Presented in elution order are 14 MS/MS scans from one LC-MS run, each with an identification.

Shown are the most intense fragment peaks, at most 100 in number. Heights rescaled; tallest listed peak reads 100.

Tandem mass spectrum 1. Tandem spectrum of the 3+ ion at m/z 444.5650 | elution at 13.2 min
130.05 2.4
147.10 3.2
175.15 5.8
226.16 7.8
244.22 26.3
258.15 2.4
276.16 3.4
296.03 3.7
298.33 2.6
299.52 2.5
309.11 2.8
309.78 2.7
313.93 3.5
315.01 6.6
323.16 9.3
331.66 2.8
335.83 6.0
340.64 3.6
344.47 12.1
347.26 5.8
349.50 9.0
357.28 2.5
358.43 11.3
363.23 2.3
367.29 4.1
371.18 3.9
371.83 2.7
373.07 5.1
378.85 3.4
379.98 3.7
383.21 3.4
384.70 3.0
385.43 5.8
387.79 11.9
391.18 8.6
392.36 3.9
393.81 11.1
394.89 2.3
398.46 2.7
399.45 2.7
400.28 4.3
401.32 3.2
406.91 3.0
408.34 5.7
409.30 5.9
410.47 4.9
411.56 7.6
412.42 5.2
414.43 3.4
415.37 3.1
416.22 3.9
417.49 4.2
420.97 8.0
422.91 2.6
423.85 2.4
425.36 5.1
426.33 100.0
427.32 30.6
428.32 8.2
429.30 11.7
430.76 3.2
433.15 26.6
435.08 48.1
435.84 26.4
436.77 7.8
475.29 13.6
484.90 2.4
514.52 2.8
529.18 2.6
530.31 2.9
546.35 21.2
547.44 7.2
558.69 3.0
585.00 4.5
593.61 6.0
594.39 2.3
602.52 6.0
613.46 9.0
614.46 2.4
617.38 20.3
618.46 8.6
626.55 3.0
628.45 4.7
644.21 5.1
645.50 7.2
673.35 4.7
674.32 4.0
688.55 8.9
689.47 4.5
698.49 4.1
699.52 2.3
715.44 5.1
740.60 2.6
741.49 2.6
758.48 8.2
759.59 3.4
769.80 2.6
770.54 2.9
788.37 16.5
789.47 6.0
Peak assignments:
147.10: y1
276.16: y2
347.26: y3
475.29: y4
546.35: y5
617.38: y6
688.55: y7
715.44: b6
393.81: b7++
429.30: b8++
349.50: b6-H2O++
358.43: b6++ or a3
547.44: y5 isotope
618.46: y6 isotope
689.47: y7 isotope
Interpretation: KKEEEAAAQAEK
Confidence in the match: 0.99
Mods: none
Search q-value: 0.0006
Protein's organism: Butyrivibrio fibrisolvens
Observed mass: 1330.673 Da

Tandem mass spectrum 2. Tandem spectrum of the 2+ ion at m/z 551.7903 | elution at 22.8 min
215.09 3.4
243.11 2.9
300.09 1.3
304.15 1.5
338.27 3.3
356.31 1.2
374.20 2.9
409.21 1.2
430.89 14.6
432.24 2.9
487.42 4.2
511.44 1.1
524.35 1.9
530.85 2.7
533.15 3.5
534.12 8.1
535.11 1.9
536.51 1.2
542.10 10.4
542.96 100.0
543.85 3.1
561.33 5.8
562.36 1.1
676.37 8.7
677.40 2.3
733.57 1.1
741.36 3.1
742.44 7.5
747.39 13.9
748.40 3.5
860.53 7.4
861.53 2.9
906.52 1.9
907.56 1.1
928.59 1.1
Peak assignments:
304.15: y2
432.24: y3
561.33: y4
676.37: y5
747.39: y6
374.20: y6++
860.53: y7
430.89: y7++
487.42: y8++
243.11: b2
338.27: b3-H2O
215.09: a2
542.96: p-H2O++
562.36: y4 isotope
677.40: y5 isotope
748.40: y6 isotope
861.53: y7 isotope
Interpretation: ELLADEKER
Confidence in the match: 0.99
Mods: none
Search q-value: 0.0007
Observed mass: 1101.566 Da

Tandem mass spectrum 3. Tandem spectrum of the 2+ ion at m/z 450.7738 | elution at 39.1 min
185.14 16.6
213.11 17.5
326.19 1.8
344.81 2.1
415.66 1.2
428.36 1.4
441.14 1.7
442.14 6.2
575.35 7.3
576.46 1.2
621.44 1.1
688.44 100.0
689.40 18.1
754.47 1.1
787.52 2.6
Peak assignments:
575.35: y5
688.44: y6
344.81: y6++
787.52: y7
213.11: b2
754.47: b7
185.14: a2
576.46: y5 isotope
689.40: y6 isotope
Interpretation: LVLEEVAK
Confidence in the match: 0.99
Mods: none
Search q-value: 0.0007
Protein's organism: Butyrivibrio fibrisolvens
Observed mass: 899.533 Da

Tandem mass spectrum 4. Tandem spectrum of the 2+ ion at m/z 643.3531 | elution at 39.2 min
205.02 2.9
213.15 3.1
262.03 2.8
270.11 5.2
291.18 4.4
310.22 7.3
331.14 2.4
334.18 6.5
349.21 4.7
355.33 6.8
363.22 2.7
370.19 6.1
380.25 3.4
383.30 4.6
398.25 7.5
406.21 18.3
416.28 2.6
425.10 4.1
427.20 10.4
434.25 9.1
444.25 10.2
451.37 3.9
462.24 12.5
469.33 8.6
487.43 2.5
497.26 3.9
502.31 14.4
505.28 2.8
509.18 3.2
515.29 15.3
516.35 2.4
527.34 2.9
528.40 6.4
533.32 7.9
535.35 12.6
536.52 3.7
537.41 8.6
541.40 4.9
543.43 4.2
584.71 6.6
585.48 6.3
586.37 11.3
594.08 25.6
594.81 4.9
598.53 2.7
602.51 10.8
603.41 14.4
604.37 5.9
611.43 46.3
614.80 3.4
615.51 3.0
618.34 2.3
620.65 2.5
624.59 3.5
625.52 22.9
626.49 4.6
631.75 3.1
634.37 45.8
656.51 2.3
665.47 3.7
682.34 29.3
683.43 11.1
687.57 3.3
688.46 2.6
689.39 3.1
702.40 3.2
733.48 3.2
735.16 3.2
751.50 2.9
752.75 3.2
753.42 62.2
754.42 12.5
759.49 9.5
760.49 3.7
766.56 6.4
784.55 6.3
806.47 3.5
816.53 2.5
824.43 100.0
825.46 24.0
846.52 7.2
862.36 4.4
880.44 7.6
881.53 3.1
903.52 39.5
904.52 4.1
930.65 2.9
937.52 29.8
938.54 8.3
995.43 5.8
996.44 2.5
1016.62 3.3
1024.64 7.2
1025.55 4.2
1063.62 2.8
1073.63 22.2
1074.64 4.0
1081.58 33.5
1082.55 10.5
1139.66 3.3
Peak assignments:
502.31: y4
603.41: y5
702.40: y6
759.49: y7
846.52: y8
903.52: y9
1016.62: y10
1073.63: y11
537.41: y11++
594.08: y12++
213.15: b2
383.30: b4
527.34: b6
784.55: b9
1139.66: b12
586.37: y5-NH3
665.47: b8-H2O
766.56: b9-H2O
355.33: a4
634.37: p-H2O++
604.37: y5 isotope
760.49: y7 isotope
904.52: y9 isotope
1074.64: y11 isotope
Interpretation: VIGIGSGVTPEEK
Confidence in the match: 0.99
Mods: none
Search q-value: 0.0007
Protein's organism: Butyrivibrio fibrisolvens
Observed mass: 1284.692 Da

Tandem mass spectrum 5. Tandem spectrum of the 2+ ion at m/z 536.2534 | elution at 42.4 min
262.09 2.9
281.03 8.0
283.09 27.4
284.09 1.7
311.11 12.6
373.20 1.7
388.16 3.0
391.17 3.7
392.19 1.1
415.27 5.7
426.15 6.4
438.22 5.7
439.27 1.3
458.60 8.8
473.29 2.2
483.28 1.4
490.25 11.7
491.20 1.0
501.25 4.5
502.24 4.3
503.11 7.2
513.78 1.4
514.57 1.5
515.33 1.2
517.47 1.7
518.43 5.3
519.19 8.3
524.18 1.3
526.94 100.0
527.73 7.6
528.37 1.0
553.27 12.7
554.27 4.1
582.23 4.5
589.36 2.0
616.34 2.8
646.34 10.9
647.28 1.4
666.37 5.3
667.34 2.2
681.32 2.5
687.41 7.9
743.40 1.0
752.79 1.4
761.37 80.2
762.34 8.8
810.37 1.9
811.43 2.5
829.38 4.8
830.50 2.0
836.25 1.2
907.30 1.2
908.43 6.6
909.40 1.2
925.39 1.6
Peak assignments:
262.09: y2
391.17: y3
490.25: y4
589.36: y5
646.34: y6
761.37: y7
908.43: y8
311.11: b2
426.15: b3
582.23: b5
681.32: b6
810.37: b7
925.39: b8
473.29: y4-NH3
283.09: a2
526.94: p-H2O++
392.19: y3 isotope
491.20: y4 isotope
647.28: y6 isotope
762.34: y7 isotope
909.40: y8 isotope
Interpretation: YFDGVVEDK
Confidence in the match: 0.99
Mods: none
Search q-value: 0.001
Protein's organism: Butyrivibrio fibrisolvens
Observed mass: 1070.492 Da

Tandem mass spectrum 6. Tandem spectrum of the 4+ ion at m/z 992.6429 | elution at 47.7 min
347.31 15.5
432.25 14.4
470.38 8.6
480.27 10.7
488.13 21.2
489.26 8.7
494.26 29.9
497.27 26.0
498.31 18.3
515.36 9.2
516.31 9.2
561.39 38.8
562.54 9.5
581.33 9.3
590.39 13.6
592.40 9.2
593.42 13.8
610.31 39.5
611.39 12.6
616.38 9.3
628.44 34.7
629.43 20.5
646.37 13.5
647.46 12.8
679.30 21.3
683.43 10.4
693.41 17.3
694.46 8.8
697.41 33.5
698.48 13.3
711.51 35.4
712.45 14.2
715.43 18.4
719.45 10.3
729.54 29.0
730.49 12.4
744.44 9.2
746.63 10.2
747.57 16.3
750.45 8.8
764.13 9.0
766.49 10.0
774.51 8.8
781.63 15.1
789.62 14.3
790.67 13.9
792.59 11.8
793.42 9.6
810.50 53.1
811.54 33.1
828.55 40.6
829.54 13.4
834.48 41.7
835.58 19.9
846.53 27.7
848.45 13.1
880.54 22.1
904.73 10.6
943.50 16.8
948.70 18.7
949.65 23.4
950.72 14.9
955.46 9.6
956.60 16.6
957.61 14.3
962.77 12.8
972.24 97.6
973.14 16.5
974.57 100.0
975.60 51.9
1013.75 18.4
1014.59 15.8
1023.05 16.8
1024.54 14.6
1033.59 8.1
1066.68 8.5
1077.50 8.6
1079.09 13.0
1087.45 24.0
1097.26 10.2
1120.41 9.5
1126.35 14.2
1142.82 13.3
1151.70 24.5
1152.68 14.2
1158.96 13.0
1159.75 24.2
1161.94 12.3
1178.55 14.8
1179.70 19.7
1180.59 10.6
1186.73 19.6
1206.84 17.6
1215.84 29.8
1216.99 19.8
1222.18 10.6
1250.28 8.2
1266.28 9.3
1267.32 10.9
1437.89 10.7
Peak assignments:
494.26: y4
593.42: y5
880.54: y8
1024.54: y10
943.50: y18++
972.24: y19++
1151.70: y22++
1215.84: y24++
1266.28: y25++
590.39: b5
719.45: b6
848.45: b7
1179.70: b10
1250.28: b23++
1013.75: b18++ or y20-H2O++
1180.59: b10 isotope
Interpretation: EETTEEETTEEETGAEETGEETGSEDNGSSEAVTDMK
Confidence in the match: 0.90
Mods: none
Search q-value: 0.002
Protein's organism: Butyrivibrio fibrisolvens
Observed mass: 3966.542 Da

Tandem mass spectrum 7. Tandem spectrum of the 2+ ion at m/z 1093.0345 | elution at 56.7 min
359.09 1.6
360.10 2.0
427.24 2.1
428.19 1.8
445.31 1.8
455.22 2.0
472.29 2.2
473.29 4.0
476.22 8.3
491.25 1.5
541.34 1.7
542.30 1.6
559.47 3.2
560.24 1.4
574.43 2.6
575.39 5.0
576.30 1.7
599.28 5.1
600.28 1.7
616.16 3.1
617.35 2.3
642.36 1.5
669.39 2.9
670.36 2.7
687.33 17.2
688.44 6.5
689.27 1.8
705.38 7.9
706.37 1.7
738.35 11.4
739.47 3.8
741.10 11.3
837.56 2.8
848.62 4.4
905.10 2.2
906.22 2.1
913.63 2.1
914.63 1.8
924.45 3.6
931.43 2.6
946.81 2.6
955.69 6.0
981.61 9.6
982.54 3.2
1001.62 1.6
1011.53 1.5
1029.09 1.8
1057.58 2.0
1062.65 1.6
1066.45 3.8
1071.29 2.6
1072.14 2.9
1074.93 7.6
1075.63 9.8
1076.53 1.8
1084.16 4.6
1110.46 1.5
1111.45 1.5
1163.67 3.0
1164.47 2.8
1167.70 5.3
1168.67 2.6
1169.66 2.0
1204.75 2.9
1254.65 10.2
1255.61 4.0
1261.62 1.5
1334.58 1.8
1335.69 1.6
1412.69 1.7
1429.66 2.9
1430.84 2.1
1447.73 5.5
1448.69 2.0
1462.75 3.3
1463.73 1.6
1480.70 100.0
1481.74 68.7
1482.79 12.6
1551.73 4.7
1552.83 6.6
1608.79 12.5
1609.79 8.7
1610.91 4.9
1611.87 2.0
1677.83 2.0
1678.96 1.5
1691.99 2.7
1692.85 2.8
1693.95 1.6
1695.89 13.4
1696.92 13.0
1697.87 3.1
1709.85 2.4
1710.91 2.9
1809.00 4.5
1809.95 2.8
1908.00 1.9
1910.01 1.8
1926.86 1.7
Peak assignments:
476.22: y4
575.39: y5
738.35: y6
837.56: y7
924.45: y8
981.61: y9
1167.70: y11
1254.65: y12
1480.70: y14
741.10: y14++
1551.73: y15
1608.79: y16
1695.89: y17
848.62: y17++
1809.00: y18
905.10: y18++
955.69: y19++
705.38: b7
931.43: b9
1075.63: b11
1261.62: b13
1447.73: b15
1709.85: b17
1462.75: y14-H2O
1677.83: y17-H2O
472.29: b4-H2O
473.29: b4-NH3
559.47: b5-H2O
687.33: b7-H2O
913.63: b9-H2O
1057.58: b11-H2O
1429.66: b15-H2O
1084.16: p-H2O++
576.30: y5 isotope
706.37: b7 isotope
739.47: y6 isotope
982.54: y9 isotope
1076.53: b11 isotope
1168.67: y11 isotope
1255.61: y12 isotope
1430.84: b15-H2O isotope
1448.69: b15 isotope
1481.74: y14 isotope
1609.79: y16 isotope
1678.96: y17-H2O isotope
1696.92: y17 isotope
1710.91: b17 isotope
1809.95: y18 isotope
Interpretation: QFTISGAPESGEGSVYVSEIK
Confidence in the match: 0.99
Mods: none
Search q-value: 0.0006
Protein's organism: Butyrivibrio fibrisolvens
Observed mass: 2184.054 Da

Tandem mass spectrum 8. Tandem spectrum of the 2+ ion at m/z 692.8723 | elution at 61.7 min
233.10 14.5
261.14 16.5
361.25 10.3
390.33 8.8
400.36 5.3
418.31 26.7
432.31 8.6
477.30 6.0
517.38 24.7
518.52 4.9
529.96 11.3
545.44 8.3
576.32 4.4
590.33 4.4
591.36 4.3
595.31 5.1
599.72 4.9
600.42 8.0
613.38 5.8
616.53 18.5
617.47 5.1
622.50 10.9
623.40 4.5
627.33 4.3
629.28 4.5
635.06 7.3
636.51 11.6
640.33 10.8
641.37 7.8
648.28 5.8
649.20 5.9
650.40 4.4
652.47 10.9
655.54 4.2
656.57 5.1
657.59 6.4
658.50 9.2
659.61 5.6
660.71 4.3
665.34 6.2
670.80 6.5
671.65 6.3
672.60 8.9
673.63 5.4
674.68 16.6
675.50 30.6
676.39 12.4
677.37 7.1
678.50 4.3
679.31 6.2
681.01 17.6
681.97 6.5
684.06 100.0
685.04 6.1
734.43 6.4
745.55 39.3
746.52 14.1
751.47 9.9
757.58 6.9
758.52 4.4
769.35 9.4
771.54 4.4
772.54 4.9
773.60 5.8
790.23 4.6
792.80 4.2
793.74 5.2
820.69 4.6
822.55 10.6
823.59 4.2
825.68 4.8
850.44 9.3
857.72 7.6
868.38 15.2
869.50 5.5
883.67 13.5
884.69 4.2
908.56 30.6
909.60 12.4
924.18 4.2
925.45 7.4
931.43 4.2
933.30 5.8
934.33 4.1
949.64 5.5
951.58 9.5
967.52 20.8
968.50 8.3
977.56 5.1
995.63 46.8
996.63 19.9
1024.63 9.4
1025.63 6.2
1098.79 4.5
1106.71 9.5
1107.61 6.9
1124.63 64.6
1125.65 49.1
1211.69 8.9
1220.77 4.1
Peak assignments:
361.25: y3
418.31: y4
517.38: y5
616.53: y6
745.55: y7
908.56: y8
995.63: y9
1124.63: y10
636.51: y11++
261.14: b2
390.33: b3
477.30: b4
640.33: b5
769.35: b6
868.38: b7
967.52: b8
1024.63: b9
400.36: y4-H2O
977.56: y9-H2O
1106.71: y10-H2O
751.47: b6-H2O
850.44: b7-H2O
233.10: a2
684.06: p-H2O++
518.52: y5 isotope
617.47: y6 isotope
746.52: y7 isotope
869.50: b7 isotope
909.60: y8 isotope
968.50: b8 isotope
996.63: y9 isotope
1025.63: b9 isotope
Interpretation: LFESYEVVGTLK
Confidence in the match: 0.99
Mods: none
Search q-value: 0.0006
Protein's organism: Butyrivibrio fibrisolvens
Observed mass: 1383.730 Da

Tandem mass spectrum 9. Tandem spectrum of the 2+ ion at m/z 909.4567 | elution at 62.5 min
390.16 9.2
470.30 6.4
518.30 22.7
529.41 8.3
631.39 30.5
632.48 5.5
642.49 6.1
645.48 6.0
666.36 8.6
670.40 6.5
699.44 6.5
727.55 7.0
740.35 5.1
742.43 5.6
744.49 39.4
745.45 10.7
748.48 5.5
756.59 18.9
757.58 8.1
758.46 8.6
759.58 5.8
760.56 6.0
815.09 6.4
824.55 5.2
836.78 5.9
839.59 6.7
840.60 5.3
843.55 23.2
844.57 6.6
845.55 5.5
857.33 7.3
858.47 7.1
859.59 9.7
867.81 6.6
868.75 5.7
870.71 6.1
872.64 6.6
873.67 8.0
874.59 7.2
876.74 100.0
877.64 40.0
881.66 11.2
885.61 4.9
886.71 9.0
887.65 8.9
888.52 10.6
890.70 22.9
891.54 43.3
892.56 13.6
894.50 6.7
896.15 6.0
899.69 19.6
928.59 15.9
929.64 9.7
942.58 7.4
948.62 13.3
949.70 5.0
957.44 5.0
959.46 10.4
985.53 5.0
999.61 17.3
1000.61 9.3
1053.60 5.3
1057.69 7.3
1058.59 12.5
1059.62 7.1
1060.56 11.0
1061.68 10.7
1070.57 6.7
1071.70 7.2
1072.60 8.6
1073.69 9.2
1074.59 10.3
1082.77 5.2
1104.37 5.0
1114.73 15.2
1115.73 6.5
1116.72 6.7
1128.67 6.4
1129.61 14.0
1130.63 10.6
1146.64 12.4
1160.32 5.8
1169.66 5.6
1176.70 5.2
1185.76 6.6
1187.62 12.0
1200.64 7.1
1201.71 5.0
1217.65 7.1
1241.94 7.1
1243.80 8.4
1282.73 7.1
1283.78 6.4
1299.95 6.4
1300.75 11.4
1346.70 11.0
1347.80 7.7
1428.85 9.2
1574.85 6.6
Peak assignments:
390.16: y3
518.30: y4
631.39: y5
744.49: y6
843.55: y7
942.58: y8
1057.69: y9
529.41: y9++
1114.73: y10
1243.80: y11
824.55: y15++
1074.59: b11
1187.62: b12
1300.75: b13
1428.85: b14
727.55: y6-NH3
957.44: b10-H2O
1169.66: b12-H2O
1282.73: b13-H2O
632.48: y5 isotope
745.45: y6 isotope
844.57: y7 isotope
1115.73: y10 isotope
1283.78: b13-H2O isotope
Interpretation: AVADM[Oxidation]AEGDVVLLQNTR
Confidence in the match: 0.99
Mods: oxidation on M5
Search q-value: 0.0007
Protein's organism: Butyrivibrio fibrisolvens
Observed mass: 1816.899 Da

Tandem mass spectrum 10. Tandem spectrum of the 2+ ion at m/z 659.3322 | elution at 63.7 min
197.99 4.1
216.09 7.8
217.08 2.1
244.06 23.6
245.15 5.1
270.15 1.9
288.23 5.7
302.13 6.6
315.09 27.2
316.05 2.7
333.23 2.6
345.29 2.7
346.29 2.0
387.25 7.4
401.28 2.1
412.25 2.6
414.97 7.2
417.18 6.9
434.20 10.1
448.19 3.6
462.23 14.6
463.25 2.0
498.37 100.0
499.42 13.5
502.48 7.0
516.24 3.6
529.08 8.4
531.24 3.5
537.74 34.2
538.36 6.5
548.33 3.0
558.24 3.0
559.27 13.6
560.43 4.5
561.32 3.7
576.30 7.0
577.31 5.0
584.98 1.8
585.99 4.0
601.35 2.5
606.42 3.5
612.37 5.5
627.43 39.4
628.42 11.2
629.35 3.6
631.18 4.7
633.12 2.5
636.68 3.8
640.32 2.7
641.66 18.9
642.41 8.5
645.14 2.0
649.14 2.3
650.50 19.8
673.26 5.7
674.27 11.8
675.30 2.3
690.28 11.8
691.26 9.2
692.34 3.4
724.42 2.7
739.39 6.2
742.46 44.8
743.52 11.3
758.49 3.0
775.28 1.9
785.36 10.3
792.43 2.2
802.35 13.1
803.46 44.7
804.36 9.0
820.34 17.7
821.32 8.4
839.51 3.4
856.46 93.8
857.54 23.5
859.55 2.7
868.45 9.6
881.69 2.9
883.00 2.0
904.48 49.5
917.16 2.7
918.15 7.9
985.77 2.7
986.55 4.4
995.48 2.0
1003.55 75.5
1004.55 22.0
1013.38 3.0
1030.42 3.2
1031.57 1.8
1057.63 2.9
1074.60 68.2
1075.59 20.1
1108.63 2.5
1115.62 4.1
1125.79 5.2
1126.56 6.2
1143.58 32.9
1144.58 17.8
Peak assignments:
288.23: y2
401.28: y3
498.37: y4
627.43: y5
742.46: y6
856.46: y7
1003.55: y8
1074.60: y9
537.74: y9++
244.06: b2
315.09: b3
462.23: b4
576.30: b5
820.34: b7
1030.42: b9
1143.58: b10
724.42: y6-H2O
839.51: y7-NH3
986.55: y8-NH3
1057.63: y9-NH3
558.24: b5-H2O
559.27: b5-NH3
673.26: b6-H2O
674.27: b6-NH3
802.35: b7-H2O
1013.38: b9-NH3
1126.56: b10-NH3
216.09: a2
434.20: a4
548.33: a5
1115.62: a10
650.50: p-H2O++
463.25: b4 isotope
499.42: y4 isotope
560.43: b5-NH3 isotope
628.42: y5 isotope
675.30: b6-NH3 isotope
743.52: y6 isotope
821.32: b7 isotope
857.54: y7 isotope
1004.55: y8 isotope
1031.57: b9 isotope
1075.59: y9 isotope
1144.58: b10 isotope
Interpretation: GWAFNDEPLIR
Confidence in the match: 0.99
Mods: none
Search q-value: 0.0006
Protein's organism: Butyrivibrio fibrisolvens
Observed mass: 1316.650 Da

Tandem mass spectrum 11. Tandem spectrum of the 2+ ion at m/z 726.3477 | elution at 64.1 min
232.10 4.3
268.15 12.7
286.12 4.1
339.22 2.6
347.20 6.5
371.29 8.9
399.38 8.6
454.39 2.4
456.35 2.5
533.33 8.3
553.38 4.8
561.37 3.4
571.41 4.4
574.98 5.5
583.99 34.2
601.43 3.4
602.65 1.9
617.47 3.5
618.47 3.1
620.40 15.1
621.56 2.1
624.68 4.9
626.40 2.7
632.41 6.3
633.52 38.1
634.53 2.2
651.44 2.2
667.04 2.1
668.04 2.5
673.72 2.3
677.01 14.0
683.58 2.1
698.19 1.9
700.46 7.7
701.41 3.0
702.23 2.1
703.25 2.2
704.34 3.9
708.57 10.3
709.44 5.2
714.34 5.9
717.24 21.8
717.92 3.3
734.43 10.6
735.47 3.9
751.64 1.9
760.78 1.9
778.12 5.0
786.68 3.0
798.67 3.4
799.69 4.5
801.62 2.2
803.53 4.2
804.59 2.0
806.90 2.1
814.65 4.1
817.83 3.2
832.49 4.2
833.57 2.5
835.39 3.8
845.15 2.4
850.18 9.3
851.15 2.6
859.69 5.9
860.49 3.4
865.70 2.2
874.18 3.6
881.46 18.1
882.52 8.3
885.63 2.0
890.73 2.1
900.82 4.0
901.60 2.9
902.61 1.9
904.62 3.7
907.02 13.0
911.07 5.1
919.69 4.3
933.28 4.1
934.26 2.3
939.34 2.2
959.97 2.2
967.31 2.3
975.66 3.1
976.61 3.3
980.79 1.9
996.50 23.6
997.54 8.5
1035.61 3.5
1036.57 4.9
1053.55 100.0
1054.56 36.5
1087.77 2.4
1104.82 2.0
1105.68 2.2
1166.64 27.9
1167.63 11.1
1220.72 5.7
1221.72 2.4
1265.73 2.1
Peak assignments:
347.20: y3
533.33: y4
620.40: y5
734.43: y6
881.46: y7
996.50: y8
1053.55: y9
1166.64: y10
583.99: y10++
1265.73: y11
633.52: y11++
677.01: y12++
399.38: b4
456.35: b5
571.41: b6
832.49: b8
919.69: b9
1105.68: b10
1220.72: b11
1035.61: y9-H2O
268.15: b3-H2O
553.38: b6-H2O
700.46: b7-H2O
371.29: a4
717.24: p-H2O++
621.56: y5 isotope
701.41: b7-H2O isotope
735.47: y6 isotope
833.57: b8 isotope
882.52: y7 isotope
997.54: y8 isotope
1054.56: y9 isotope
1167.63: y10 isotope
1221.72: b11 isotope
Interpretation: VSVIGDFNSWDGR
Confidence in the match: 0.99
Mods: none
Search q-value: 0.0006
Protein's organism: Butyrivibrio fibrisolvens
Observed mass: 1450.681 Da

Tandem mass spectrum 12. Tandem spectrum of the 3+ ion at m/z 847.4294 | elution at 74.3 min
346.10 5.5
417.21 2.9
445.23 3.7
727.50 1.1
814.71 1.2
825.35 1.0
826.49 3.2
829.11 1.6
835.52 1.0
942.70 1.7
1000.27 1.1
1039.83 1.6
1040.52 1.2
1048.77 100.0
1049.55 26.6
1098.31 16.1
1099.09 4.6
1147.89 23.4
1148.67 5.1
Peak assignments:
1048.77: y19++
1098.31: y20++
1147.89: y21++
346.10: b3
445.23: b4
417.21: a4
Interpretation: VM[Oxidation]VVPDQVTDADMVILAHDISQK
Confidence in the match: 0.90
Mods: oxidation on M2
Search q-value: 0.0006
Protein's organism: Butyrivibrio fibrisolvens
Observed mass: 2539.266 Da

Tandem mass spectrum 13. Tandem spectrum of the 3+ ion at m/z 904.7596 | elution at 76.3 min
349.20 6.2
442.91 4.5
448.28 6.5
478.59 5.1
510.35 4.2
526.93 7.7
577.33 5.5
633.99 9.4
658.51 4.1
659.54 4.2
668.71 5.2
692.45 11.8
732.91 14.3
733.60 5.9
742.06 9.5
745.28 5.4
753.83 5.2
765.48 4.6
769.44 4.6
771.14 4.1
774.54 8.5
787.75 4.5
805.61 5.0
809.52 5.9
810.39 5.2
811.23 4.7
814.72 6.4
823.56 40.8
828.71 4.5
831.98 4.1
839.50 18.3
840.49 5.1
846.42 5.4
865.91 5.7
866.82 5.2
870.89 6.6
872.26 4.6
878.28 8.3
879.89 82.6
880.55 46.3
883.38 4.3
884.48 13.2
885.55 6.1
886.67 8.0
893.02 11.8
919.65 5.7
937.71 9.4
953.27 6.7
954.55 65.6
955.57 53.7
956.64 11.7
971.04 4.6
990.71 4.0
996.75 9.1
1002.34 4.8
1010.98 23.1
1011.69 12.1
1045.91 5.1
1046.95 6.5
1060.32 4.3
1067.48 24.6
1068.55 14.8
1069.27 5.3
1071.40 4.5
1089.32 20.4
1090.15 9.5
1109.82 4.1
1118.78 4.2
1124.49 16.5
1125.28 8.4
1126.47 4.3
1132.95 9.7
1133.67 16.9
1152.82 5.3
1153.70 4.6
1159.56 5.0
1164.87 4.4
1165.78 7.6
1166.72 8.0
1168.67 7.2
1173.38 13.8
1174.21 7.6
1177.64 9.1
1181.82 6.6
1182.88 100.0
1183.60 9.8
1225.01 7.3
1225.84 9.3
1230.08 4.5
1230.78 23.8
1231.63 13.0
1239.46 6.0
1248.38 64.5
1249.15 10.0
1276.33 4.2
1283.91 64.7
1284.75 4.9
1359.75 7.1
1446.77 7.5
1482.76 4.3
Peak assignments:
349.20: y3
448.28: y4
577.33: y5
692.45: y6
839.50: y7
954.55: y8
1067.48: y9
1230.78: y10
1359.75: y11
1446.77: y12
774.54: y13++
996.75: y17++
884.48: b8
1165.78: b11
633.99: b12++
1482.76: b14
742.06: b14++
823.56: b15++
937.71: b17++
1010.98: b18++
1132.95: b20++
1182.88: b21++
1248.38: b22++
1283.91: b23++
732.91: b14-H2O++
879.89: b16++ or y15++
840.49: y7 isotope
885.55: b8 isotope
1231.63: y10 isotope
Interpretation: HMQVGPAYAPITSEYLDFDEVMAK
Confidence in the match: 0.99
Mods: none
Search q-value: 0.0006
Protein's organism: Butyrivibrio fibrisolvens
Observed mass: 2711.257 Da

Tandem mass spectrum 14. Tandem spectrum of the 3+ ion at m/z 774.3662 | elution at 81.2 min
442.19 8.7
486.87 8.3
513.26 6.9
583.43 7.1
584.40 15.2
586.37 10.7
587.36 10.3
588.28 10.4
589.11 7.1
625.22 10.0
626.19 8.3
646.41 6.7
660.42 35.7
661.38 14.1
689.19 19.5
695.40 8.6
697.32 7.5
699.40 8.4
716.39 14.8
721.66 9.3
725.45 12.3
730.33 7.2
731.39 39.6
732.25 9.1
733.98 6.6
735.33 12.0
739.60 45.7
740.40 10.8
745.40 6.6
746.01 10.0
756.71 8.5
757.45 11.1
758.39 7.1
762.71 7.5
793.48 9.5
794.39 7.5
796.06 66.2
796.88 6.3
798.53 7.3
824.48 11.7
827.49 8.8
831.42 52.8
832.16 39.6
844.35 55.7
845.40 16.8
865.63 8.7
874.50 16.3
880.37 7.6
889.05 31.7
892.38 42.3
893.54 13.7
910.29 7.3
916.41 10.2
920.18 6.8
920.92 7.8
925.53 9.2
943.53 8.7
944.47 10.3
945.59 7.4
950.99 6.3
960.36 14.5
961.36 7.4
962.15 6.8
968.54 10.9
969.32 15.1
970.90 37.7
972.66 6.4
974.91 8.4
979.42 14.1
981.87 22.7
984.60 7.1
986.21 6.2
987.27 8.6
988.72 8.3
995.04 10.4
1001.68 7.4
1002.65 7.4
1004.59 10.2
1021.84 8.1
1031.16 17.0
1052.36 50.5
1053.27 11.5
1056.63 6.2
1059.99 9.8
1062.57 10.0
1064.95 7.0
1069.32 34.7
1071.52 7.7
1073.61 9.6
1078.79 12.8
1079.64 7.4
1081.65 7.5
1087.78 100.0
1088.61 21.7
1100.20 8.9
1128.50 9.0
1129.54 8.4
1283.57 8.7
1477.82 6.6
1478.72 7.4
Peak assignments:
660.42: y5
731.39: y6
844.35: y7
943.53: y8
1071.52: y9
1128.50: y10
892.38: b9
979.42: b10
1477.82: b15
739.60: b15++
796.06: b16++
831.42: b17++
889.05: b18++
970.90: b19++
1052.36: b20++
1087.78: b21++
588.28: b12-H2O++
730.33: b15-H2O++
661.38: y5 isotope
732.25: y6 isotope
845.40: y7 isotope
893.54: b9 isotope
1478.72: b15 isotope
Interpretation: GSLDESGFVSTIGQVIADYYAE
Confidence in the match: 0.99
Mods: none
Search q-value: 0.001
Protein's organism: Butyrivibrio fibrisolvens
Observed mass: 2320.077 Da

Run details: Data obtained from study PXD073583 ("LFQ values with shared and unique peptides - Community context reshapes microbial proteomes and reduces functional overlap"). Synthetic consortia of gut-derived bacteria were grown as single cultures, pairwise cultures and four-member communities in YCFA medium with wheat straw fiber or fructose as the carbon source. Proteomes of cell pellets and supernatants were profiled to test how community partners, versus carbon source, shape each species' protein abundance and functional overlap. Conditions of this sample: medium: YCFA medium. Proteins were subjected to digestion with trypsin. Spectra were acquired by CID fragmentation. Fragments were measured at unit resolution, so match them within 0.5 m/z.